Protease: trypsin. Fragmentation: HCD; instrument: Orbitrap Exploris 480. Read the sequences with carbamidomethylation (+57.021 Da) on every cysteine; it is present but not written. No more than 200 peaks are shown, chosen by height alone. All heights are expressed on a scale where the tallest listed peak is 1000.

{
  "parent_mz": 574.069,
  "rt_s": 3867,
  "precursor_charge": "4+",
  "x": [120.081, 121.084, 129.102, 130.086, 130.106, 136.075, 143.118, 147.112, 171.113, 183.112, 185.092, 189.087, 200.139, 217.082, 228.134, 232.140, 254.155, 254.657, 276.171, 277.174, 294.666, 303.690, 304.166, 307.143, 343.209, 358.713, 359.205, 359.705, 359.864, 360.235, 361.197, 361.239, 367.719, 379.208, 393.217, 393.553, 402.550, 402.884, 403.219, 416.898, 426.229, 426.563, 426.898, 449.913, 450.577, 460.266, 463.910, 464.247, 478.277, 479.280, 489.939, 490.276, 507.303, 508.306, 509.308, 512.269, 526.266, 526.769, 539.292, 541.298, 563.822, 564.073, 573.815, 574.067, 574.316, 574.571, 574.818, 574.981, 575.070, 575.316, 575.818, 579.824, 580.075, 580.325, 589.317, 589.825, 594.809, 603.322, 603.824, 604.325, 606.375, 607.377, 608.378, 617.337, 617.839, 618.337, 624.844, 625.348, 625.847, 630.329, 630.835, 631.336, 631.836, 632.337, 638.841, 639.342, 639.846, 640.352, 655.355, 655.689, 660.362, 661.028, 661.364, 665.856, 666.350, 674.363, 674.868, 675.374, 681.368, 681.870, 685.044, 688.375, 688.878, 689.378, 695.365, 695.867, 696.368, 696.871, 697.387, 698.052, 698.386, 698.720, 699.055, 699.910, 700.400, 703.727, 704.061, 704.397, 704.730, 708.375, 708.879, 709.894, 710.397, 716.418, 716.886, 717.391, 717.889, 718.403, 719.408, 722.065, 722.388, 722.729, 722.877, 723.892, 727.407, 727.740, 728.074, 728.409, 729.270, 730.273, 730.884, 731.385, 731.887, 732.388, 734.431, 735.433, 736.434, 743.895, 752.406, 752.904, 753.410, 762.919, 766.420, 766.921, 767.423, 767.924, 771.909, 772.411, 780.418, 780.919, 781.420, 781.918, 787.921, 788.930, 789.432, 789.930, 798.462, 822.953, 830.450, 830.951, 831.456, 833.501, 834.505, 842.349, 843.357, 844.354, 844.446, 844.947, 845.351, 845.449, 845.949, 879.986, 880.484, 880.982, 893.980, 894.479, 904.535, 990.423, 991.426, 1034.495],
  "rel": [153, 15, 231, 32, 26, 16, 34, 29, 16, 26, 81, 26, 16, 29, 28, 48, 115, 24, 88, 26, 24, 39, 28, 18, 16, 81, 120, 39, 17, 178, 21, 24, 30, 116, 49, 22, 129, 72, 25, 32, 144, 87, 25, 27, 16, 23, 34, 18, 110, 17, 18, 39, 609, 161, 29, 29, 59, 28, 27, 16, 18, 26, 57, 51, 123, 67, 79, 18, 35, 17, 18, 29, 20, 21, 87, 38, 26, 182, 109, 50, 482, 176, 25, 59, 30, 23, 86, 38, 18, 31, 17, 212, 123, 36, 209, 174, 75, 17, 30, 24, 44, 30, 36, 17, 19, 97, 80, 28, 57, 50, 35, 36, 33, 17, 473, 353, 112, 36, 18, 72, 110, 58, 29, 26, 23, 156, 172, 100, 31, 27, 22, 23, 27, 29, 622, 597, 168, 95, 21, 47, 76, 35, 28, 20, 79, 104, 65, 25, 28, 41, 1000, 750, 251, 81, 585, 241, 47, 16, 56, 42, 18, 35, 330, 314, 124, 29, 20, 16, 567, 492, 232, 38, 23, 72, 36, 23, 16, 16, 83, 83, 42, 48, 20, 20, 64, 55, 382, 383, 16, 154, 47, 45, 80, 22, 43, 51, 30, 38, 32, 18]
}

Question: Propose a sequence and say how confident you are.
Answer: [Acetyl]-AAPQEARREPIQAVQVFGRK (0.99)

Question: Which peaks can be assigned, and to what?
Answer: 147.112 [y1]; 360.235 [y3]; 507.303 [y4]; 254.155 [y4^2]; 606.375 [y5]; 303.690 [y5^2]; 734.431 [y6]; 367.719 [y6^2]; 833.501 [y7]; 904.535 [y8]; 703.727 [y18^3]; 727.407 [y19^3]; 185.092 [b2]; 526.266 [b9^2]; 631.336 [b11^2]; 695.365 [b12^2]; 463.910 [b12^3]; 730.884 [b13^2]; 780.418 [b14^2]; 844.446 [b15^2]; 893.980 [b16^2]; 129.102 [y1-18]; 130.086 [y1-17]; 343.209 [y3-17]; 490.276 [y4-17]; 359.205 [y6-17^2]; 1034.495 [b9-17]; 771.909 [b14-17^2]; 574.067 [p^4]; 143.118 [int(AV-28)]; 171.113 [int(AV)]; 200.139 [int(VQ-28)]; 228.134 [int(VQ)]; 304.166 [int(VFG)]; 361.197 [int(FGR)]; 460.266 [int(VFGR)]; 509.308 [int(PIQAV)]; 120.081 [Imm-F]; 121.084 [Imm-F iso1]; 130.106 [y1-18 iso1]; 254.657 [y4^2 iso1]; 359.705 [y6-17^2 iso1]; 361.239 [y3 iso1]; 464.247 [b12^3 iso1]; 508.306 [y4 iso1]; 526.769 [b9^2 iso1]; 574.316 [p^4 iso1]; 574.571 [p^4 iso2]; 574.818 [p^4 iso3]; 607.377 [y5 iso1]; 608.378 [y5 iso2]; 631.836 [b11^2 iso1]; 632.337 [b11^2 iso2]; 695.867 [b12^2 iso1]; 696.368 [b12^2 iso2]; 696.871 [b12^2 iso3]; 704.061 [y18^3 iso1]; 704.397 [y18^3 iso2]; 704.730 [y18^3 iso3]; 727.740 [y19^3 iso1]; 728.074 [y19^3 iso2]; 728.409 [y19^3 iso3]; 731.385 [b13^2 iso1]; 731.887 [b13^2 iso2]; 732.388 [b13^2 iso3]; 735.433 [y6 iso1]; 736.434 [y6 iso2]; 772.411 [b14-17^2 iso1]; 780.919 [b14^2 iso1]; 781.420 [b14^2 iso2]; 781.918 [b14^2 iso3]; 834.505 [y7 iso1]; 844.947 [b15^2 iso1]; 845.449 [b15^2 iso2]; 845.949 [b15^2 iso3]; 894.479 [b16^2 iso1]

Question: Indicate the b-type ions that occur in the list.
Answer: b2, b9, b11, b12, b13, b14, b15 and b16.

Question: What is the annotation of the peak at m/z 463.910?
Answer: The peak at m/z 463.910 is b12^3: the first 12 residues (AAPQEARREPIQ), charge 3+.